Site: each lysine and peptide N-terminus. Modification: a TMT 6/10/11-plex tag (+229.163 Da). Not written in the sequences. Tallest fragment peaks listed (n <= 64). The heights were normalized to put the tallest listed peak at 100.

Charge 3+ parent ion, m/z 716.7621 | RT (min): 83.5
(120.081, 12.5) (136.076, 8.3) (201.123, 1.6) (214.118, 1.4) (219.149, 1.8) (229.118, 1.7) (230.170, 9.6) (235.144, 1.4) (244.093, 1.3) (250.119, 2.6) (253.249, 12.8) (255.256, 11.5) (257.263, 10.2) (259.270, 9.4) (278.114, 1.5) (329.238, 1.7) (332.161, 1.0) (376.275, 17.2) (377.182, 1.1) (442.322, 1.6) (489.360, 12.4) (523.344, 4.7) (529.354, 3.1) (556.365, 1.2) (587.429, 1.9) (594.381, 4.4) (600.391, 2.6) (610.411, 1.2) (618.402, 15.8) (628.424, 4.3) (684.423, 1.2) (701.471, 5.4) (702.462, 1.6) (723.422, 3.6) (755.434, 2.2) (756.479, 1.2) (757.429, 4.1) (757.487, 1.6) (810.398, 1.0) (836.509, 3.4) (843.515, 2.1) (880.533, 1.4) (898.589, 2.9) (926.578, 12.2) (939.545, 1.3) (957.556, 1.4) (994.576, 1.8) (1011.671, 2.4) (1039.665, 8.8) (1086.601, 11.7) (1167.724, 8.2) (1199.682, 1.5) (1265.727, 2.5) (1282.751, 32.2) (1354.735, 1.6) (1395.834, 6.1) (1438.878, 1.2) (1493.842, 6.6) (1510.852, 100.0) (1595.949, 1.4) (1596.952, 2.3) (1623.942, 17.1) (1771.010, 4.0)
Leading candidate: VISVQSNELILEAFK, probability 0.99
Mods: only the fixed ones
Monoisotopic mass: 2147.2608 Da
Precursor error: +1.7 ppm
Cleavages seen: 14 of 14
Precursor neutral mass: 2147.264 Da
Fragment annotation: 376.28 = y1; 120.08 = imm F; 1086.60 = b8; 230.17 = intact tag; 523.34 = y2; 594.38 = y3; 628.42 = b4; 723.42 = y4; 836.51 = y5; 529.35 = b3; 843.52 = b6; 329.24 = b1; 442.32 = b2; 1199.68 = b9; 957.56 = b7; 939.55 = b7-18; 756.48 = b5; 610.41 = b4-18
Looks chimeric with: KNPQLQDLDIFVNYVEIK [z=4] - 489.36 = y2; 618.40 = y3; 701.47 = b2; 880.53 = y5; 926.58 = b4; 994.58 = y6; 1039.67 = b5; 1167.72 = b6; 1282.75 = b7; 1395.83 = b8; 1510.85 = b9; 1623.94 = b10; 1771.01 = b11

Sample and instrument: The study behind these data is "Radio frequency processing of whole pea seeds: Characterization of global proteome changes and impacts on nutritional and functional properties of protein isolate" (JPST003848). Organism(s): Lathyrus oleraceus subsp. oleraceus. Recorded for this sample: material: seed protein isolate. Proteins were digested with trypsin. The mass spectrometer used for acquisition was Q Exactive.